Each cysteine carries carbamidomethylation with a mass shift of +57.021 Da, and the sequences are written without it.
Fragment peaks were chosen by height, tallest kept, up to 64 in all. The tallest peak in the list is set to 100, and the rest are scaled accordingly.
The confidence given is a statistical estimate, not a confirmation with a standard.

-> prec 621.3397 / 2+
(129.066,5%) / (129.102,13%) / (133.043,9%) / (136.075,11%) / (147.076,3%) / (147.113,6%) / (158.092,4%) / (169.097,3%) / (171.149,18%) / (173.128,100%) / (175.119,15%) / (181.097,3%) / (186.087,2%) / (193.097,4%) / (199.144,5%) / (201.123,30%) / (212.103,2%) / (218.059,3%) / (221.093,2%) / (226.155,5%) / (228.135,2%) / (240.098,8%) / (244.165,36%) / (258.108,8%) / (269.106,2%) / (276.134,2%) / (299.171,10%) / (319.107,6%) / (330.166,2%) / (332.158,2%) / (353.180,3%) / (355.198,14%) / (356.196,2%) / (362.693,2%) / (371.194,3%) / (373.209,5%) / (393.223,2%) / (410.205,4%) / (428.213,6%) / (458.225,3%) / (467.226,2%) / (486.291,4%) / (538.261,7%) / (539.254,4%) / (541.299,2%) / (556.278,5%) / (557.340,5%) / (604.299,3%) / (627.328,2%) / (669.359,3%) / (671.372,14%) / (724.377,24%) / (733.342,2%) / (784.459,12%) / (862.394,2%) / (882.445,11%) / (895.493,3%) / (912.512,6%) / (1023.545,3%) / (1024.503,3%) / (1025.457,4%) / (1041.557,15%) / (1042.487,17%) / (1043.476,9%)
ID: TVEQINALEPK
Match probability: 99%
Molecular formula: C54H92N14O19
Precursor mass error: -1.2 ppm
Cleavages seen: 8 of 10
Source protein: Protein translocase subunit SecA (secA, Q1LIN6)
Protein positions: 24-34
Neutral mass: 1240.665 Da
What each peak is:
(129.066,5%) "?" / (129.102,13%) "y1-H2O" / (133.043,9%) "?" / (136.075,11%) "?" / (147.076,3%) "?" / (147.113,6%) "y1" / (158.092,4%) "internal NA-CO" / (169.097,3%) "?" / (171.149,18%) "?" / (173.128,100%) "a2" / (175.119,15%) "?" / (181.097,3%) "?" / (186.087,2%) "internal NA" / (193.097,4%) "?" / (199.144,5%) "?" / (201.123,30%) "b2" / (212.103,2%) "?" / (218.059,3%) "?" / (221.093,2%) "?" / (226.155,5%) "y2-H2O" / (228.135,2%) "internal IN" / (240.098,8%) "internal EQ-H2O" / (244.165,36%) "y2" / (258.108,8%) "internal EQ" / (269.106,2%) "?" / (276.134,2%) "?" / (299.171,10%) "internal INA" / (319.107,6%) "?" / (330.166,2%) "b3" / (332.158,2%) "?" / (353.180,3%) "internal EQI-H2O" / (355.198,14%) "y3-H2O" / (356.196,2%) "internal QIN" / (362.693,2%) "?" / (371.194,3%) "internal EQI" / (373.209,5%) "y3" / (393.223,2%) "?" / (410.205,4%) "?" / (428.213,6%) "internal NALE" / (458.225,3%) "b4" / (467.226,2%) "?" / (486.291,4%) "y4" / (538.261,7%) "?" / (539.254,4%) "?" / (541.299,2%) "?" / (556.278,5%) "?" / (557.340,5%) "?" / (604.299,3%) "?" / (627.328,2%) "?" / (669.359,3%) "?" / (671.372,14%) "y6" / (724.377,24%) "?" / (733.342,2%) "?" / (784.459,12%) "y7" / (862.394,2%) "?" / (882.445,11%) "?" / (895.493,3%) "y8-NH3" / (912.512,6%) "y8" / (1023.545,3%) "y9-H2O" / (1024.503,3%) "?" / (1025.457,4%) "?" / (1041.557,15%) "y9" / (1042.487,17%) "?" / (1043.476,9%) "?"

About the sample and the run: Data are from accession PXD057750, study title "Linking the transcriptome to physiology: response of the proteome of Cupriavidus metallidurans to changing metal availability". The sample was prepared from Cupriavidus metallidurans CH34. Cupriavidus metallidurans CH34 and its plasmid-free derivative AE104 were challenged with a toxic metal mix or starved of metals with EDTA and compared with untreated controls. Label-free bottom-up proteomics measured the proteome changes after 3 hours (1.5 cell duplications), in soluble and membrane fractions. The sample: medium: Tris-buffered mineral salt medium with sodium gluconate. The digest was prepared with trypsin. Instrument: Orbitrap Exploris 480, HCD.